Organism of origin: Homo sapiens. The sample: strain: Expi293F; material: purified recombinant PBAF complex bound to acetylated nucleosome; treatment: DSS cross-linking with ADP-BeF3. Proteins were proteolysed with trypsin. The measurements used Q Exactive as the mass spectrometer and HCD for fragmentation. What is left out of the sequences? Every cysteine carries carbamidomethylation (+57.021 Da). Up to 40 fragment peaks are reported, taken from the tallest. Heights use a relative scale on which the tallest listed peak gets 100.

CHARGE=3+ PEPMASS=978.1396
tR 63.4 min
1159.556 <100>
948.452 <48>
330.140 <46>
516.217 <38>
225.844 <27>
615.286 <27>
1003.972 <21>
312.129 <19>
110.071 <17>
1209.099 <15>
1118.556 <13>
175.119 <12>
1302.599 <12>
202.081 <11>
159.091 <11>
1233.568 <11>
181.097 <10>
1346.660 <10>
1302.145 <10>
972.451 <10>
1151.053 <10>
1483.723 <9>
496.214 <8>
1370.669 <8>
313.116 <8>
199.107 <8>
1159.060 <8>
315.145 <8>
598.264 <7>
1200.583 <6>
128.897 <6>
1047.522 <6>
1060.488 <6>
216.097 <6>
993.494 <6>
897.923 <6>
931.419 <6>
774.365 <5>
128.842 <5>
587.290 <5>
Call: NSQWVPTLPN[Deamidated]SSHHLDAVPCSTTINR
Estimated confidence: highly likely
Elemental formula: C125H194N38O42S; Theoretical neutral mass: 2931.3934 Da; Precursor mass error: +1.2 ppm; Explained intensity: 85%; Bonds covered: 13 of 25; Protein match: SWI/SNF-related matrix-associated actin-dependent regulator of chromatin subfamily B member 1 (SMARCB1, Q12824); Residues whose order the peaks leave open: N1-S2, P6-L8, P9-N10, S11-H13, P19-N25
Peak labels: {"175.119": "y1", "948.452": "y8", "1047.522": "y9", "1118.556": "y10", "1233.568": "y11", "1346.660": "y12", "1483.723": "y13", "897.923": "y16^2+", "1003.972": "y18^2+", "1159.556": "y21^2+", "1209.099": "y22^2+", "1302.145": "y23^2+", "202.081": "b2", "330.140": "b3", "516.217": "b4", "615.286": "b5", "931.419": "y8-NH3", "1151.053": "y21-NH3^2+", "1200.583": "y22-NH3^2+", "312.129": "b3-H2O", "313.116": "b3-NH3", "598.264": "b5-NH3", "587.290": "a5", "972.451": "parent-NH3^3+", "181.097": "int PT-H2O", "199.107": "int PT", "216.097": "int SQ", "315.145": "int QW", "110.071": "Imm-H", "159.091": "Imm-W"}